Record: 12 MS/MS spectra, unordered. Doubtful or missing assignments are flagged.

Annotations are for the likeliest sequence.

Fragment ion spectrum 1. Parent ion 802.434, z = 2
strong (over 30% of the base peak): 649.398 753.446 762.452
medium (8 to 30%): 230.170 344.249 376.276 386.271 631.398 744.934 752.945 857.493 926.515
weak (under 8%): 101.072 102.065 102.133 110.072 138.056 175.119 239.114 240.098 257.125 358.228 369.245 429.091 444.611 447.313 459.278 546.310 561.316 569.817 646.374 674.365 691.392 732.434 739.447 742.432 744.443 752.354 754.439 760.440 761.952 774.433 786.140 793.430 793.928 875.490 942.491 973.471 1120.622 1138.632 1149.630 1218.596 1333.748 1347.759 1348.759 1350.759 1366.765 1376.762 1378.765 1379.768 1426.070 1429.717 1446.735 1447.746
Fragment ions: 376.276 -> y_1 +K[+229.1629], 447.313 -> y_2 +A, 631.398 -> y_4 +PS, 760.440 -> y_5 +E, 857.493 -> y_6 +P, 1218.596 -> y_9 +PPS[+79.9663], 386.271 -> b_1 +[+229.1629]-R, 973.471 -> b_6, 742.432 -> y_5-H2O, 926.515 -> y_7-H3PO4, 1120.622 -> y_9-H3PO4, 649.398 -> b_4-H3PO4, 875.490 -> b_6-H3PO4, 753.446 -> p-H3PO4++, 793.430 -> p-H2O++, 793.928 -> p-NH3++, 230.170 -> cleaved tag
Likeliest peptide: [+229.1629]-RPPS[+79.9663]PEPSAK[+229.1629] 0.99
PTMs: a TMT 6/10/11-plex tag on the N-terminus, phosphorylation on S4 and a TMT 6/10/11-plex tag on K10
Elemental formula: C62[13C]8H117N16[15N]2O22P
Calculated mass: 1602.8537 Da
Protein: Spectrin beta chain (Sptbn1, A6JQC5)

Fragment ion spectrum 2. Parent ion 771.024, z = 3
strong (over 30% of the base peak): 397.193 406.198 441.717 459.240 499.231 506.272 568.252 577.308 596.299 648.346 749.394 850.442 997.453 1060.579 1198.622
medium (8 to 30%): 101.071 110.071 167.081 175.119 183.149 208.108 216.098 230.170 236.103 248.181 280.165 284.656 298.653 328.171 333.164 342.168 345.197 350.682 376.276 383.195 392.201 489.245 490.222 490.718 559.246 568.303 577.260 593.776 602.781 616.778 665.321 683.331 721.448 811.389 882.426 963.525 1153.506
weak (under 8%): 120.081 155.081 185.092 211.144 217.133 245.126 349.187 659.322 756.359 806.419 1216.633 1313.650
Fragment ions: 175.119 -> y_1 +R, 506.272 -> y_4 +PFS, 577.308 -> y_5 +A, 648.346 -> y_6 +A, 749.394 -> y_7 +T, 850.442 -> y_8 +T, 963.525 -> y_9 +L, 1060.579 -> y_10 +P, 345.197 -> b_1 +[+229.1629]-D, 459.240 -> b_2 +N, 596.299 -> b_3 +H, 298.653 -> b_3++, 683.331 -> b_4 +S, 342.168 -> b_4++, 811.389 -> b_5 +Q, 406.198 -> b_5++, 882.426 -> b_6 +A, 441.717 -> b_6++, 997.453 -> b_7 +D, 499.231 -> b_7++, 245.126 -> y_2-NH3, 489.245 -> y_4-NH3, 1216.633 -> y_12-H3PO4, 665.321 -> b_4-H2O, 333.164 -> b_4-H2O++, 397.193 -> b_5-H2O++, 490.222 -> b_7-H2O++, 490.718 -> b_7-NH3++, 1153.506 -> b_9-H3PO4, 577.260 -> b_9-H3PO4++, 568.303 -> a_3, 183.149 -> internal PL-CO, 211.144 -> internal PL, 216.098 -> internal SQ, 101.071 -> Q immonium, 110.071 -> H immonium, 120.081 -> F immonium, 230.170 -> cleaved tag
Likeliest peptide: [+229.1629]-DNHSQADSS[+79.9663]PLTTAAPFSR 0.90 or [+229.1629]-DNHSQADS[+79.9663]SPLTTAAPFSR 0.10
Too few site-determining ions to place the modification firmly.
PTMs: a TMT 6/10/11-plex tag on the N-terminus and phosphorylation on S9
Elemental formula: C91[13C]4H149N27[15N]O37P
Calculated mass: 2310.0481 Da
Protein: SH3 domain-binding protein 1 (Sh3bp1, D3ZFJ3)

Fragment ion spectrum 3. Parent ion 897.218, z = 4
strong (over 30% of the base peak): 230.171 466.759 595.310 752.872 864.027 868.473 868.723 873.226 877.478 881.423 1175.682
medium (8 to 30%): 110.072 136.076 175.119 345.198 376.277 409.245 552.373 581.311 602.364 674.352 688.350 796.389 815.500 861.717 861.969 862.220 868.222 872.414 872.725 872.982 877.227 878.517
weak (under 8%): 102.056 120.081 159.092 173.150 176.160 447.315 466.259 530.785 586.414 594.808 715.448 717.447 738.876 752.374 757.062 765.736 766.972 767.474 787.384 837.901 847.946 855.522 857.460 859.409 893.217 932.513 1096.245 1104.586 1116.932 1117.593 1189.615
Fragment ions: 175.119 -> y_1 +R, 602.364 -> y_6, 715.448 -> y_7 +I, 878.517 -> y_8 +Y, 1175.682 -> y_11 +PTV, 766.972 -> y_12++ +K[+229.1629], 815.500 -> y_13++ +P, 864.027 -> y_14++ +P, 345.198 -> b_1 +[+229.1629]-D, 409.245 -> b_3++ +K[+229.1629]D, 932.513 -> b_4 +D, 466.759 -> b_4++, 530.785 -> b_5++ +Q, 1189.615 -> b_6 +E, 595.310 -> b_6++, 688.350 -> b_7++ +W, 752.872 -> b_8++ +E, 796.389 -> b_9++ +S, 787.384 -> b_9-H2O++, 837.901 -> b_10-H2O++, 881.423 -> b_11-H3PO4++, 872.725 -> p-H3PO4++++, 552.373 -> internal PPK[+229.1629], 102.056 -> E immonium, 136.076 -> Y immonium, 159.092 -> W immonium, 230.171 -> cleaved tag, 767.474 -> y_12++ 13C, 872.982 -> p-H3PO4++++ 13C, 873.226 -> p-H3PO4++++ 13C2
Likeliest peptide: [+229.1629]-DK[+229.1629]DDQEWESTS[+79.9663]PPK[+229.1629]PTVYISGVIAR 0.65 or [+229.1629]-DK[+229.1629]DDQEWES[+79.9663]TSPPK[+229.1629]PTVYISGVIAR 0.25 or [+229.1629]-DK[+229.1629]DDQEWEST[+79.9663]SPPK[+229.1629]PTVYISGVIAR 0.10
Too few site-determining ions to place the modification firmly.
Protein: Death-associated protein 1 (Dap, Q9QX67)

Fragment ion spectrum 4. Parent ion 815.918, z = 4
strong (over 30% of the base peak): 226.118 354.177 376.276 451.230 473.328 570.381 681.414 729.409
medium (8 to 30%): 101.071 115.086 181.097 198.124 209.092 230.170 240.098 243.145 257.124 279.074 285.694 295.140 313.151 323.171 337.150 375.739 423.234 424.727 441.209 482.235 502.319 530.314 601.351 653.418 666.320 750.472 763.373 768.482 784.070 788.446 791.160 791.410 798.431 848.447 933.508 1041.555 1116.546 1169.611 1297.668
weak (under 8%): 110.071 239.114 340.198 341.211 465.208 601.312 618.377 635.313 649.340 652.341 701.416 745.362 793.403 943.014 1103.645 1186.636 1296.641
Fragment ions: 376.276 -> y_1 +K[+229.1629], 473.328 -> y_2 +P, 570.381 -> y_3 +P, 285.694 -> y_3++, 848.447 -> y_5 +PT[+79.9663], 424.727 -> y_5++, 601.312 -> y_8++ +PQQ, 530.314 -> b_4, 601.351 -> b_5 +A, 729.409 -> b_6 +Q, 1041.555 -> b_9 +SPQ, 1169.611 -> b_10 +Q, 1297.668 -> b_11 +Q, 653.418 -> y_4-H3PO4, 750.472 -> y_5-H3PO4, 375.739 -> y_5-H3PO4++, 1103.645 -> y_8-H3PO4, 933.508 -> y_15-H3PO4++, 798.431 -> b_7-H2O, 502.319 -> a_4, 701.416 -> a_6, 198.124 -> internal PQ-CO, 226.118 -> internal PQ, 257.124 -> internal QQ, 279.074 -> internal PT[+79.9663], 295.140 -> internal QSP-H2O, 313.151 -> internal QSP, 323.171 -> internal QPP, 354.177 -> internal PQQ, 441.209 -> internal QSPQ, 451.230 -> internal QQPP, 482.235 -> internal PQQQ, 635.313 -> internal PPQQPS, 666.320 -> internal PQQPSQ, 101.071 -> Q immonium, 230.170 -> cleaved tag
Likeliest peptide: [+229.1629]-GSGVAQSPQQQPPQQPSQPQQPT[+79.9663]PPK[+229.1629] 0.90
PTMs: a TMT 6/10/11-plex tag on the N-terminus, phosphorylation on T23 and a TMT 6/10/11-plex tag on K26
Elemental formula: C132[13C]8H225N38[15N]2O47P
Calculated mass: 3259.6392 Da
Protein: Phosphofurin acidic cluster sorting protein 1 (Pacs1, O88588)

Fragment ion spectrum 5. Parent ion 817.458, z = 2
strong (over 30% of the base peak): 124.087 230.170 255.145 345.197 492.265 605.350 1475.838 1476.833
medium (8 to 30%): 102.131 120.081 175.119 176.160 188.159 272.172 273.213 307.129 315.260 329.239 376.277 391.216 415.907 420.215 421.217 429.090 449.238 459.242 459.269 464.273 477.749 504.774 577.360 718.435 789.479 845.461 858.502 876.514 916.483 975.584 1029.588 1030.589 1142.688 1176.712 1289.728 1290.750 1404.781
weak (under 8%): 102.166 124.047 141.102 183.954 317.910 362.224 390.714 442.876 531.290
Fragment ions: 175.119 -> y_1 +R, 272.172 -> y_2 +P, 531.290 -> y_5 +TSA, 845.461 -> y_8 +SVQ, 916.483 -> y_9 +A, 1029.588 -> y_10 +L, 1289.728 -> y_12 +FL, 345.197 -> b_1 +[+229.1629]-D, 492.265 -> b_2 +F, 605.350 -> b_3 +L, 718.435 -> b_4 +L, 789.479 -> b_5 +A, 876.514 -> b_6 +S, 975.584 -> b_7 +V, 255.145 -> y_2-NH3, 858.502 -> b_6-H2O, 464.273 -> a_2, 577.360 -> a_3, 120.081 -> F immonium, 230.170 -> cleaved tag, 1030.589 -> y_10 13C
Likeliest peptide: [+229.1629]-DFLLASVQTSAPR 0.99
PTMs: a TMT 6/10/11-plex tag on the N-terminus
Elemental formula: C70[13C]4H121N18[15N]O22
Calculated mass: 1632.9038 Da
Protein: Synaptopodin-2 (Synpo2, D4A702)

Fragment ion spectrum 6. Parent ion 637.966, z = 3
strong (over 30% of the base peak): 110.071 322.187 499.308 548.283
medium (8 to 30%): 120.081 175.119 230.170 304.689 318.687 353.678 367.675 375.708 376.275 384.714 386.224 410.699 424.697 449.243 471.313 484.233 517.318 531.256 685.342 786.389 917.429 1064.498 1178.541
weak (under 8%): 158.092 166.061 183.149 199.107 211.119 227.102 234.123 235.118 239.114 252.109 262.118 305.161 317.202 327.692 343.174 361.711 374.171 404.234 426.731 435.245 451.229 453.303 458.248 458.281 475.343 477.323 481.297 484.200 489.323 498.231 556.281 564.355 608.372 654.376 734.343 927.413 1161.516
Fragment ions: 175.119 -> y_1 +R, 322.187 -> y_2 +F, 451.229 -> y_3 +E, 548.283 -> y_4 +P, 685.342 -> y_5 +H, 343.174 -> y_5++, 786.389 -> y_6 +T, 917.429 -> y_7 +M, 1064.498 -> y_8 +F, 1178.541 -> y_9 +N, 317.202 -> b_1 +[+229.1629]-S, 484.200 -> b_2 +S[+79.9663], 734.343 -> b_4 +IH, 367.675 -> b_4++, 424.697 -> b_5++ +N, 498.231 -> b_6++ +F, 158.092 -> y_1-NH3, 305.161 -> y_2-NH3, 531.256 -> y_4-NH3, 1161.516 -> y_9-NH3, 386.224 -> b_2-H3PO4, 499.308 -> b_3-H3PO4, 318.687 -> b_4-H3PO4++, 375.708 -> b_5-H3PO4++, 449.243 -> b_6-H3PO4++, 199.107 -> internal PE-CO, 211.119 -> internal TH-CO, 227.102 -> internal PE, 234.123 -> internal NF-CO, 235.118 -> internal HP, 239.114 -> internal TH, 252.109 -> internal HN, 262.118 -> internal NF, 374.171 -> internal PEF, 110.071 -> H immonium, 120.081 -> F immonium, 230.170 -> cleaved tag
Likeliest peptide: [+229.1629]-SS[+79.9663]IHNFMTHPEFR 0.95
PTMs: a TMT 6/10/11-plex tag on the N-terminus and phosphorylation on S2
Elemental formula: C79[13C]4H124N22[15N]O25PS
Calculated mass: 1910.8702 Da
Protein: Plasma membrane calcium-transporting ATPase 1 (Atp2b1, P11505)

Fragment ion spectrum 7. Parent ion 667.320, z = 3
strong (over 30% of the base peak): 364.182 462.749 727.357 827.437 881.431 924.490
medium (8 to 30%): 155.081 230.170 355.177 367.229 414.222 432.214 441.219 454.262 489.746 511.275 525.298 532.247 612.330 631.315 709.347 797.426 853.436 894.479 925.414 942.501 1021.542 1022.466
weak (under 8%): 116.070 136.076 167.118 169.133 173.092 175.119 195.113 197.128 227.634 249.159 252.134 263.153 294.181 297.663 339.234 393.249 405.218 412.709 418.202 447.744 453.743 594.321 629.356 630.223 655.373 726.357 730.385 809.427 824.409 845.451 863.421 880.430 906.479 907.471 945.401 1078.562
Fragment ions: 175.119 -> y_1 +R, 630.223 -> y_5, 925.414 -> y_8 +PVV, 1022.466 -> y_9 +P, 367.229 -> b_1 +[+229.1629]-H, 454.262 -> b_2 +S, 227.634 -> b_2++, 525.298 -> b_3 +A, 263.153 -> b_3++, 612.330 -> b_4 +S, 727.357 -> b_5 +D, 364.182 -> b_5++, 824.409 -> b_6 +P, 412.709 -> b_6++, 881.431 -> b_7 +G, 441.219 -> b_7++, 489.746 -> b_8++ +P, 418.202 -> y_4-H3PO4, 532.247 -> y_5-H3PO4, 631.315 -> y_6-H3PO4, 730.385 -> y_7-H3PO4, 827.437 -> y_8-H3PO4, 414.222 -> y_8-H3PO4++, 924.490 -> y_9-H3PO4, 462.749 -> y_9-H3PO4++, 1021.542 -> y_10-H3PO4, 511.275 -> y_10-H3PO4++, 1078.562 -> y_11-H3PO4, 594.321 -> b_4-H2O, 297.663 -> b_4-H2O++, 709.347 -> b_5-H2O, 355.177 -> b_5-H2O++, 863.421 -> b_7-H2O, 432.214 -> b_7-H2O++, 339.234 -> a_1, 853.436 -> a_7, 155.081 -> internal PG, 167.118 -> internal PP-CO, 169.133 -> internal PV-CO, 195.113 -> internal PP, 197.128 -> internal PV, 252.134 -> internal PGP, 294.181 -> internal PPV, 393.249 -> internal PPVV, 230.170 -> cleaved tag
Likeliest peptide: [+229.1629]-HSASDPGPPPVVNSSS[+79.9663]R 0.35 or [+229.1629]-HSASDPGPPPVVNSS[+79.9663]SR 0.35 or [+229.1629]-HSASDPGPPPVVNS[+79.9663]SSR 0.30
Too few site-determining ions to place the modification firmly.
Protein: MIA SH3 domain ER export factor 3 (Mia3, A0ABK0LMS4)

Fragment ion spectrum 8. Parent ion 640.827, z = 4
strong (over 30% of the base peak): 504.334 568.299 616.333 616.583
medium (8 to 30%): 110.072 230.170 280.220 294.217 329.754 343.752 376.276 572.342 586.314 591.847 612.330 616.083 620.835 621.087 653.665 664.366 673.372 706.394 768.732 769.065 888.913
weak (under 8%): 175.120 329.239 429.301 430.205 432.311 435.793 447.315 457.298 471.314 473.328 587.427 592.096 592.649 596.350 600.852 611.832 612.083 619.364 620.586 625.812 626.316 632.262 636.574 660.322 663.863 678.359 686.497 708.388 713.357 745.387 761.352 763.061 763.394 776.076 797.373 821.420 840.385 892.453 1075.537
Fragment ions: 376.276 -> y_1 +K[+229.1629], 447.315 -> y_2 +A, 504.334 -> y_3 +G, 619.364 -> y_4 +D, 706.394 -> y_5 +S, 821.420 -> y_6 +D, 892.453 -> y_7 +A, 568.299 -> y_9++ +SR, 625.812 -> y_10++ +D, 587.427 -> b_1 +[+229.1629]-K[+229.1629], 294.217 -> b_1++, 686.497 -> b_2 +V, 343.752 -> b_2++, 435.793 -> b_4++ +PS, 471.314 -> b_5++ +A, 572.342 -> b_7++ +SD, 713.357 -> b_9++ +S[+79.9663]D, 429.301 -> y_2-H2O, 660.322 -> y_11-H3PO4++, 761.352 -> y_13-H3PO4++, 840.385 -> y_15-H3PO4++, 888.913 -> y_16-H3PO4++, 664.366 -> b_9-H3PO4++, 616.333 -> p-H3PO4++++, 636.574 -> p-NH3++++, 430.205 -> internal DSRA, 230.170 -> cleaved tag, 616.583 -> p-H3PO4++++ 13C, 626.316 -> y_10++ 13C
Likeliest peptide: [+229.1629]-K[+229.1629]VPSASDS[+79.9663]DSRADSDGAK[+229.1629] 0.95
PTMs: a TMT 6/10/11-plex tag on the N-terminus, a TMT 6/10/11-plex tag on K1, phosphorylation on S8 and a TMT 6/10/11-plex tag on K18
Elemental formula: C94[13C]12H178N26[15N]3O41P
Calculated mass: 2559.2786 Da

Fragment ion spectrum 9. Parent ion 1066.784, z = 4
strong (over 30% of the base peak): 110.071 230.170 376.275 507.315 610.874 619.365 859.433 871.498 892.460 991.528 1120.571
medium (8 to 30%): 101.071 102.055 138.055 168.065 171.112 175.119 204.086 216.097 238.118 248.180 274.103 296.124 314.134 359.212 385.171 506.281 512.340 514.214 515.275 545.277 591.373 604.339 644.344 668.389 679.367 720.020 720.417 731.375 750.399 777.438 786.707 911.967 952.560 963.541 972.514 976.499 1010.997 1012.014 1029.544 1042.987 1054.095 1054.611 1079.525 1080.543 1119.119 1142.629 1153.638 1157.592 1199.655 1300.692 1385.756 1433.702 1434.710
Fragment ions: 175.119 -> y_1 +R, 604.339 -> y_5, 871.498 -> y_8 +PGI, 1157.592 -> y_11 +GND, 359.212 -> b_1 +[+229.1629]-E, 545.277 -> b_3 +EG, 644.344 -> b_4 +V, 731.375 -> b_5 +S, 859.433 -> b_6 +Q, 972.514 -> b_7 +L, 1029.544 -> b_8 +G, 1142.629 -> b_9 +L, 1199.655 -> b_10 +G, 1300.692 -> b_11 +T, 1433.702 -> y_26-H3PO4++, 385.171 -> internal SAPE, 512.340 -> internal PGK[+229.1629], 101.071 -> Q immonium, 102.055 -> E immonium, 230.170 -> cleaved tag
Likeliest peptide: [+229.1629]-EEGVSQLGLGTPSAPES[+79.9663]PGK[+229.1629]PVS[+79.9663]GVQGNDPGISLTQR 0.45 or [+229.1629]-EEGVSQLGLGTPS[+79.9663]APES[+79.9663]PGK[+229.1629]PVSGVQGNDPGISLTQR 0.25 or [+229.1629]-EEGVSQLGLGTPS[+79.9663]APESPGK[+229.1629]PVS[+79.9663]GVQGNDPGISLTQR 0.10
Too few site-determining ions to place the modification firmly.
Protein: Tankyrase 1 binding protein 1 (Tnks1bp1, D3ZF26)

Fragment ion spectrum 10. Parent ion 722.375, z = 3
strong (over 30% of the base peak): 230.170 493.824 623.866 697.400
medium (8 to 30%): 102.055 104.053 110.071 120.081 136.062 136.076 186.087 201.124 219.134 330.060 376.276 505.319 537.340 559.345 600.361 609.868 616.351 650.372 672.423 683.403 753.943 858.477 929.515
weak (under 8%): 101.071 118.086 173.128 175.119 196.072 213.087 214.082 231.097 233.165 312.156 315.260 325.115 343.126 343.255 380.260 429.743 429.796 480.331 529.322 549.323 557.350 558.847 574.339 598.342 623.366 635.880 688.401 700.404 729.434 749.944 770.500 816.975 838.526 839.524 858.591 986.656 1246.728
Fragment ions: 118.086 -> y_1 +V, 219.134 -> y_2 +T, 380.260 -> b_3++ +[+229.1629]-K[+229.1629]AT, 858.591 -> b_4 +V, 429.796 -> b_4++, 493.824 -> b_5++ +Q, 559.345 -> b_6++ +M, 1246.728 -> b_7 +E, 623.866 -> b_7++, 697.400 -> b_8++ +F, 753.943 -> b_9++ +L, 201.124 -> y_2-H2O, 688.401 -> b_8-H2O++, 213.087 -> internal ET-H2O, 231.097 -> internal ET, 101.071 -> Q immonium, 102.055 -> E immonium, 104.053 -> M immonium, 120.081 -> F immonium, 230.170 -> cleaved tag
Likeliest peptide: [+229.1629]-K[+229.1629]ATVQMEFLGS[+79.9663]SETV 0.70 or [+229.1629]-K[+229.1629]ATVQMEFLGSS[+79.9663]ETV 0.30
Too few site-determining ions to place the modification firmly.

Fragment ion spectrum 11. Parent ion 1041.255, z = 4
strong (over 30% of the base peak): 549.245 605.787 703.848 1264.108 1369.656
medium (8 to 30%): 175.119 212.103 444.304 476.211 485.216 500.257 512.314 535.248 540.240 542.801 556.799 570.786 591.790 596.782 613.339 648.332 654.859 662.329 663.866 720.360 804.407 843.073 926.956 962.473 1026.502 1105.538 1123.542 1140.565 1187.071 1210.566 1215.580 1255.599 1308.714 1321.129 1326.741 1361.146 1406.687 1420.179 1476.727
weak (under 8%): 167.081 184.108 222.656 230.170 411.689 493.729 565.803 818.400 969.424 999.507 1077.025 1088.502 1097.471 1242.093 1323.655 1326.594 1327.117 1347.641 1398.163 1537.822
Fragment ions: 175.119 -> y_1 +R, 444.304 -> y_3 +LR, 222.656 -> y_3++, 1140.565 -> y_9, 570.786 -> y_9++, 720.360 -> y_12++ +PTT, 804.407 -> y_14++ +PA, 926.956 -> y_17++ +GTS, 962.473 -> y_18++ +A, 1026.502 -> y_19++ +Q, 1077.025 -> y_20++ +T, 1105.538 -> y_21++ +G, 1187.071 -> y_22++ +Y, 1215.580 -> y_23++ +G, 1264.108 -> y_24++ +P, 843.073 -> y_24+++, 1321.129 -> y_25++ +N, 1369.656 -> y_26++ +P, 1420.179 -> y_27++ +T, 1476.727 -> y_28++ +L, 969.424 -> b_6, 485.216 -> b_6++, 549.245 -> b_7++ +Q, 1210.566 -> b_8 +L, 605.787 -> b_8++, 1323.655 -> b_9 +L, 662.329 -> b_9++, 818.400 -> b_12++ +TPN, 1123.542 -> y_9-NH3, 1255.599 -> y_24-NH3++, 1361.146 -> y_26-NH3++, 512.314 -> b_3-H3PO4, 411.689 -> b_5-H2O++, 476.211 -> b_6-H2O++, 999.507 -> b_7-H3PO4, 500.257 -> b_7-H3PO4++, 540.240 -> b_7-H2O++, 556.799 -> b_8-H3PO4++, 596.782 -> b_8-H2O++, 613.339 -> b_9-H3PO4++, 1406.687 -> b_10-H2O, 663.866 -> b_10-H3PO4++, 703.848 -> b_10-H2O++, 1537.822 -> b_12-H3PO4, 184.108 -> internal PN-CO, 212.103 -> internal PN, 230.170 -> cleaved tag
Likeliest peptide: [+229.1629]-RGS[+79.9663]ETEQLLTPNPGYGTQAGTSPAPTTPPEEEDLRR 0.80 or [+229.1629]-RGSET[+79.9663]EQLLTPNPGYGTQAGTSPAPTTPPEEEDLRR 0.15
Too few site-determining ions to place the modification firmly.
Protein: Mucolipin TRP cation channel 1 (Mcoln1, D3ZRF9)

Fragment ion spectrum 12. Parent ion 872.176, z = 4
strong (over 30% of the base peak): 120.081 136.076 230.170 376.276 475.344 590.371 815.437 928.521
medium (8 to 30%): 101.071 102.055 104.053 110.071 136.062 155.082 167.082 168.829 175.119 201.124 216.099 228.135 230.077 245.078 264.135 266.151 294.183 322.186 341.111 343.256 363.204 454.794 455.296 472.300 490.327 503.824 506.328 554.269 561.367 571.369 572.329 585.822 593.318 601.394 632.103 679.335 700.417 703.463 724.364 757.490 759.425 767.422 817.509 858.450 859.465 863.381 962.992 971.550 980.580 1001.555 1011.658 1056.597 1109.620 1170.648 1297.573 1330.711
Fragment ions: 376.276 -> y_1 +K[+229.1629], 475.344 -> y_2 +V, 590.371 -> y_3 +D, 703.463 -> y_4 +I, 817.509 -> y_5 +N, 980.580 -> y_6 +Y, 1109.620 -> y_7 +E, 767.422 -> y_11++, 343.256 -> b_1 +[+229.1629]-I, 472.300 -> b_2 +E, 571.369 -> b_3 +V, 700.417 -> b_4 +E, 815.437 -> b_5 +D, 928.521 -> b_6 +L, 1056.597 -> b_7 +Q, 1170.648 -> b_8 +N, 858.450 -> y_13-H3PO4++, 962.992 -> y_14-H2O++, 228.135 -> internal NI, 230.077 -> internal ND, 245.078 -> internal ED, 294.183 -> internal PPV, 554.269 -> internal PPVME, 101.071 -> Q immonium, 102.055 -> E immonium, 104.053 -> M immonium, 136.076 -> Y immonium, 230.170 -> cleaved tag
Likeliest peptide: [+229.1629]-IEVEDLQNDEEELS[+79.9663]PPVMEYNIDVK[+229.1629] 0.99
PTMs: a TMT 6/10/11-plex tag on the N-terminus, phosphorylation on S14 and a TMT 6/10/11-plex tag on K25
Elemental formula: C143[13C]8H240N31[15N]2O56PS
Calculated mass: 3484.6614 Da
Protein: RING-type E3 ubiquitin transferase (Dzip3, D4A1V8)

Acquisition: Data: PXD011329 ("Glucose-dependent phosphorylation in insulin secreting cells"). Biological source: Rattus norvegicus. Digestion was done with trypsin. Spectra from LTQ Orbitrap Elite.